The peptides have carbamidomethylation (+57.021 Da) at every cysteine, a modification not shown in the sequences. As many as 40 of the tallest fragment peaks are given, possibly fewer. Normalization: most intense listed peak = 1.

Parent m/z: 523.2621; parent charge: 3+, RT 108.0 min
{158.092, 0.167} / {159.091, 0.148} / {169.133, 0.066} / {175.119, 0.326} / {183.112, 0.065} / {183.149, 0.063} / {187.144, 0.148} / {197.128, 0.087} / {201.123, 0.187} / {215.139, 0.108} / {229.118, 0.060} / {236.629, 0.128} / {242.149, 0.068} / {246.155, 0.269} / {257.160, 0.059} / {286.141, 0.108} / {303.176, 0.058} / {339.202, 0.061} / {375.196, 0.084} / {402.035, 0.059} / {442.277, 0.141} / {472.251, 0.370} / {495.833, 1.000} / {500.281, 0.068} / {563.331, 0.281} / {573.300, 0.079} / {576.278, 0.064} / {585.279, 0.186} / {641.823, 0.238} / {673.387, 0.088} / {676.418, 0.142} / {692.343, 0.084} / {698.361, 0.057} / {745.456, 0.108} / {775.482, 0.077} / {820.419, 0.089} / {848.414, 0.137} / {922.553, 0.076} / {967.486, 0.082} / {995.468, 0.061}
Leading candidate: GDIINELAFTPEAR with a sodium ion in place of a proton (+21.982 Da); the site is not settled, probability 90%
Source protein: Phospho-2-dehydro-3-deoxyheptonate aldolase (SPO1942, Q5LS28) | Measured neutral mass: 1566.764 Da
Identified fragments:
  175.119 y1
  246.155 y2
  375.196 y3
  472.251 y4
  236.629 y4++
  573.300 y5
  585.279 y10++
  641.823 y11++
  698.361 y12++
  286.141 b3
  848.414 b8
  995.468 b9
  158.092 y1-NH3
  576.278 y10-H2O++
  820.419 a8
  967.486 a9

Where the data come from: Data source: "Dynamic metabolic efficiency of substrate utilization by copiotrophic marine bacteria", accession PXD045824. Species listed for the study: Alteromonas macleodii and Ruegeria pomeroyi DSS-3. Sample conditions: strain: DSS-3; material: cells; medium: acetate. The protease used was trypsin. What were the spectra measured on? Orbitrap Fusion.